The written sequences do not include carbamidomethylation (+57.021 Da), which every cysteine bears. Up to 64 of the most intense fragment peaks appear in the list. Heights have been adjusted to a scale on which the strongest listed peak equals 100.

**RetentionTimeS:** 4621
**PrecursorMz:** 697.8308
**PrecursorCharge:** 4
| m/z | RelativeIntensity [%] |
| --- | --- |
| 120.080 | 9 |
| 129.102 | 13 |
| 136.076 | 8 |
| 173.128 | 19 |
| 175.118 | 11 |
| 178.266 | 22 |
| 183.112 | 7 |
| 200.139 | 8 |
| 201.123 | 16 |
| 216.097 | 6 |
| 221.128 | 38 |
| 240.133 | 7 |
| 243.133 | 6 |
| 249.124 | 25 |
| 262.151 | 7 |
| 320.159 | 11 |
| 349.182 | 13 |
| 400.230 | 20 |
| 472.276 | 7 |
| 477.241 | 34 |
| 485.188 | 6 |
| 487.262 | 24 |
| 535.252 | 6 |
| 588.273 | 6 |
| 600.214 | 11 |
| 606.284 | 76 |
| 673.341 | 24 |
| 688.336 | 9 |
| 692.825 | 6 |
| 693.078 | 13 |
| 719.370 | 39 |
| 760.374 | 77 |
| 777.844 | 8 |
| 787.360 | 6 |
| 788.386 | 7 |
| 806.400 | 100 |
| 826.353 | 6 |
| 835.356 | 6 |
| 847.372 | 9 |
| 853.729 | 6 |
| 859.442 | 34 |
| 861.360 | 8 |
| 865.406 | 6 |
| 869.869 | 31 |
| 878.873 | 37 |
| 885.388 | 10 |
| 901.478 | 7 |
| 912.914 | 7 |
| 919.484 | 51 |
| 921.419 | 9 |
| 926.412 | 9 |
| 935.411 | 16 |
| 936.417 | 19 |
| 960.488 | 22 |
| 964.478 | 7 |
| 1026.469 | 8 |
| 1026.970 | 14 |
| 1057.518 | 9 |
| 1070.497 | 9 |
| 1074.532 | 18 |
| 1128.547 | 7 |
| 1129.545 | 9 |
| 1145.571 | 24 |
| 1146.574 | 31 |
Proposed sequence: EKTMM(+15.99)TFGKPEEEDSILSLEQSSR
Probability correct: 0.60
Other contenders: EKTM(+15.99)MTFGKPEEEDSILSLEQSSR 0.40
The peaks do not settle the modification site.
From protein: Condensin complex subunit 1 (YCS4, Q06156) | Residues: 816-839 | Taxon: Saccharomyces cerevisiae | Observed mass: 2787.294 Da
Fragment annotation for the leading candidate: 120.08 = imm. F, 173.13 = int SI-CO, 175.12 = y1, 183.11 = int SI-H2O, 201.12 = int SI, 216.10 = int QS, 221.13 = int TF-CO, 240.13 = b2-H2O, 243.13 = int LE, 249.12 = int TF, 262.15 = y2, 349.18 = y3, 477.24 = y4, 485.19 = int PEEE, 588.27 = y5-H2O, 600.21 = int PEEED, 606.28 = y5, 719.37 = y6, 777.84 = b13^2+, 788.39 = y7-H2O, 806.40 = y7, 826.35 = b14-H2O^2+, 835.36 = b14^2+, 869.87 = b15-H2O^2+, 878.87 = b15^2+, 885.39 = b7, 901.48 = y8-H2O, 919.48 = y8, 926.41 = b16-H2O^2+, 935.41 = b16^2+, 1026.47 = b18-H2O^2+, 1026.97 = b18-H2O^2+ iso1, 1070.50 = b9

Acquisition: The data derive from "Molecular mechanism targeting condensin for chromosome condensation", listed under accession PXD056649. This sample is of Saccharomyces cerevisiae origin. Purified proteins crosslinked with BS3 (or EDC/NHS), resolved by SDS-PAGE, bands reduced, alkylated, digested with GluC plus trypsin or trypsin only; EASY-Spray 50 cm C18 nanoLC, Orbitrap Fusion Lumos, high/high MS and MS2 in Orbitrap. The sample: material: recombinant full-length Sgo1 with condensin holo-complex; treatment: BS3 crosslinking; extract: gel band, GluC then trypsin digest. Proteolysis: trypsin. The data come from Orbitrap Fusion Lumos.